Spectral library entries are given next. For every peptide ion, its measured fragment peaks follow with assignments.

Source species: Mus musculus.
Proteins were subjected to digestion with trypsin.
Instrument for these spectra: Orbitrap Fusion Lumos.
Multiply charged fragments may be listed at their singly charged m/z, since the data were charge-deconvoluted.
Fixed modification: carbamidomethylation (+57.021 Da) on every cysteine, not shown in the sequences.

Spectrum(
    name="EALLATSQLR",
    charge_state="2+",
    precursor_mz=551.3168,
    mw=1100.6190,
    peak_mz=[675.379, 788.462, 604.341, 239.095, 201.086, 1101.564, 314.170, 370.123, 901.545, 299.061, 503.294, 296.104, 173.092, 409.245, 225.043, 199.180, 369.122, 167.055, 129.102, 295.103, 296.161, 314.116, 227.175, 178.052, 175.119, 226.043, 657.361, 268.165, 381.253, 437.720, 183.077, 185.129, 416.261, 210.025, 887.521, 356.072, 221.083, 239.069, 178.295, 168.057],
    relInt=[100, 59, 49, 43, 31, 25, 25, 18, 17, 16, 15, 12, 9, 9, 8, 8, 8, 7, 7, 7, 6, 5, 5, 5, 5, 5, 4, 4, 4, 4, 4, 4, 4, 3, 3, 3, 3, 3, 3, 3],
    ann=["y6", "y7", "y5", "", "b2", "", "b3", "", "y8", "", "y4", "", "a2", "b4-H2O", "", "int(LL-CO)", "", "", "", "", "b3-H2O", "", "int(LL)", "", "y1", "", "y6-H2O", "", "", "", "b2-H2O", "int(AL)", "y3", "", "", "", "", "", "", ""]
)
Posterior probability: 99%

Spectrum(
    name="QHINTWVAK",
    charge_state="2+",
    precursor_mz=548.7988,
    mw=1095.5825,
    peak_mz=[272.172, 1078.572, 249.098, 1096.610, 831.469, 718.384, 218.150, 689.301, 262.086, 836.337, 618.267, 1061.548, 772.339, 170.092, 147.113, 409.121, 221.103, 968.534, 480.158, 129.102, 248.114, 178.053, 826.249, 181.061, 762.251, 551.196, 317.219, 794.367, 577.277, 362.183, 266.124, 130.086, 861.441, 175.119, 604.346, 345.124, 745.332, 762.375, 862.428, 712.205],
    relInt=[100, 61, 17, 17, 16, 13, 11, 11, 11, 11, 8, 8, 6, 6, 6, 5, 5, 5, 5, 5, 5, 5, 4, 4, 4, 4, 3, 3, 3, 3, 3, 3, 3, 3, 3, 3, 3, 2, 2, 2],
    ann=["", "", "b2-NH3", "", "y7", "y6", "y2", "", "", "", "", "", "", "", "y1", "", "", "y8", "", "y1-H2O", "b2-H2O", "", "", "", "", "", "y3", "", "b5-NH3", "b3-NH3", "b2", "y1-NH3", "b7-H2O", "", "y5", "", "", "b6-H2O", "b7-NH3", ""]
)
Posterior probability: 99%